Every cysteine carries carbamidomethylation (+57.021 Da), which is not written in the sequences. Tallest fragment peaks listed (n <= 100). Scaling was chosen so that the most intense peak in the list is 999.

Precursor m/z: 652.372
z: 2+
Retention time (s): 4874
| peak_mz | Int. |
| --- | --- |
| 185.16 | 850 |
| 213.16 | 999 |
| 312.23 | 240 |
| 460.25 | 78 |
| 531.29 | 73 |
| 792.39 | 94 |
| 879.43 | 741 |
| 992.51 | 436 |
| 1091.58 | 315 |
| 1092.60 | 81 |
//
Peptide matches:
- LVVISNFAGVER 99%
Modifications: none | Chemical formula: C59H98N16O17 | Stretches of unproven order: L1-V2, N6-F7, G9-R12
Matched peaks:
213.16,b2
185.16,a2
879.43,y8
992.51,y9
1091.58,y10
312.23,b3
792.39,y7
460.25,y4
531.29,y5

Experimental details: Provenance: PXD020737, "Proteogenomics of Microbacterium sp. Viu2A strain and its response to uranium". Species: Microbacterium sp. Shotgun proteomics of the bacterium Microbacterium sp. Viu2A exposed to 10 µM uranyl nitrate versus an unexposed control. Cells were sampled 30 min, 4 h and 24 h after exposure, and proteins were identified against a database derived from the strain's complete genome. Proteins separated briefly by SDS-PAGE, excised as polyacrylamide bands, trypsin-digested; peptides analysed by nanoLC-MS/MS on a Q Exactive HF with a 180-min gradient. Sample conditions: strain: Viu2A. Protein cleavage by trypsin. Spectrometer: Q Exactive HF.